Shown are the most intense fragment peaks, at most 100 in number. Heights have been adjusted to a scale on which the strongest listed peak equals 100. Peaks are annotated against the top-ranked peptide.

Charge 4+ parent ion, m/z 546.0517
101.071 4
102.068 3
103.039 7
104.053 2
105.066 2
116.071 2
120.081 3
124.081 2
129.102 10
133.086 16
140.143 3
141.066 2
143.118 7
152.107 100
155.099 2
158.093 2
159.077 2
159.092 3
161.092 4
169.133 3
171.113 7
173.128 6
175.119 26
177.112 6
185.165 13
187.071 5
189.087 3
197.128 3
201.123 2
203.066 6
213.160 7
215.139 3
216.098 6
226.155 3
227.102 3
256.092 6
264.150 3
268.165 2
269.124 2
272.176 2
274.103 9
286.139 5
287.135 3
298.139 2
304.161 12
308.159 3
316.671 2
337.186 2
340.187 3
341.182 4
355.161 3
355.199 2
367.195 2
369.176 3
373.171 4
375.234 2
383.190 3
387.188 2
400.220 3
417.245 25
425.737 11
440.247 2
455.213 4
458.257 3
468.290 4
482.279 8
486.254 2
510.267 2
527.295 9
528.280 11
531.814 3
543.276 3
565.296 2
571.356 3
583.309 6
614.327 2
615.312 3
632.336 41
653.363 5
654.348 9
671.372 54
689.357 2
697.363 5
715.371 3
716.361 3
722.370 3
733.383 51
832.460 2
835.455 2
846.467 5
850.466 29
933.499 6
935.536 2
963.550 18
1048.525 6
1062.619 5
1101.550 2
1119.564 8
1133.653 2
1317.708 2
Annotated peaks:
101.071	imm(Q)
105.066	b2-NH3++
143.118	int VA-CO
158.093	y1-NH3
159.077	int DA-CO
161.092	int TS-CO
171.113	int VA
173.128	int SI-CO
175.119	y1
185.165	int LV-CO
187.071	int DA
189.087	int TS
197.128	int IT-H2O
201.123	int SI
203.066	int DS
213.160	int LV
215.139	int IT
216.098	int SQ
226.155	b2
227.102	int PE
256.092	int ADS-H2O
264.150	y4-H2O++
268.165	int AK[Crotonyl]
274.103	int ADS
286.139	int VAD
287.135	y2-NH3
304.161	y2
308.159	y5-NH3++
316.671	y5++
337.186	b3-H2O
340.187	int PEL
355.199	b3
367.195	y6++
373.171	int VADS
383.190	int DAK[Crotonyl]
387.188	int ADSI
400.220	y3-NH3
417.245	y3
425.737	b7++
455.213	int PELD
482.279	b8++
527.295	y4-H2O
528.280	y4-NH3
531.814	b9++
565.296	b5-H2O
583.309	b5
614.327	y5-H2O
615.312	y5-NH3
632.336	y5
654.348	b6
715.371	y6-H2O
716.361	y6-NH3
722.370	int PELDAK[Crotonyl]
733.383	y6
832.460	b7-H2O
846.467	y7
850.466	b7
933.499	y8
963.550	b8
1048.525	y9
1062.619	b9
1101.550	y10-H2O
1119.564	y10
1133.653	b10
1317.708	b12-H2O
Proposed peptide: KPELDAK[Crotonyl]LVADSITSQLER [0.99]
Mods: crotonylation on K7 | Monoisotopic mass: 2180.1689 Da | Error: +4.0 ppm | Backbone bonds with an ion: 15 of 18 | Source protein: Small ribosomal subunit protein uS3 (rpsC, P0A7V5) | Location: 108-126 | Species: Escherichia coli | Observed mass: 2180.178 Da

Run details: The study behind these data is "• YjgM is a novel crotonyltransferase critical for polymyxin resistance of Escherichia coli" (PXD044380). The sample derives from Escherichia coli. For digestion, trypsin was used. Tandem mass spectra were obtained on Q Exactive by means of HCD fragmentation.